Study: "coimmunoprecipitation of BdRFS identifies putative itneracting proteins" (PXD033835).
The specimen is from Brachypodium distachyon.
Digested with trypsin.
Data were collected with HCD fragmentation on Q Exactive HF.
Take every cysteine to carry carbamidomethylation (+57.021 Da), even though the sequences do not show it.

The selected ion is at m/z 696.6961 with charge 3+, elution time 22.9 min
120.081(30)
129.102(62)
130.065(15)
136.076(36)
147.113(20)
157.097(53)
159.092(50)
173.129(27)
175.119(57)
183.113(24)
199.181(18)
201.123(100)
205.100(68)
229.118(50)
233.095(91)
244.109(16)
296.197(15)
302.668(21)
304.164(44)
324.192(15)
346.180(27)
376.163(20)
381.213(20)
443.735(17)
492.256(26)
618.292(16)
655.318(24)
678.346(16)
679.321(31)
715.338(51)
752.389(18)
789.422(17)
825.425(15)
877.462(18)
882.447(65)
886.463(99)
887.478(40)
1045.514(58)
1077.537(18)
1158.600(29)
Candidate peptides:
1. EVLGWTSTTNLPEDLKER (0.90)
Calculated monoisotopic mass: 2087.0535 Da | Intensity explained: 33% | Bond coverage: 5 of 17 | Source protein: NAD-dependent epimerase/dehydratase domain-containing protein (LOC100829026, I1H2M6) | Protein positions: 342-359 | Taxon: Brachypodium distachyon | Residues whose order the peaks leave open: E1-V2, L3-W5, T6-L11, P12-K16
Identified fragments: y1 at 175.119 | y2 at 304.164 | y7 at 886.463 | y7²⁺ at 443.735 | y13²⁺ at 752.389 | b2 at 229.118 | b3-H2O at 324.192 | b4-H2O at 381.213 | a2 at 201.123 | Imm-W at 159.092
Probable second peptide in the scan: TMLYGGIYGYPR/2 at m/z 695.85, with b2 at 233.095 | b3 at 346.180 | y4 at 492.256 | y5 at 655.318 | y7 at 825.425 | y8 at 882.447 | y9 at 1045.514 | y10 at 1158.600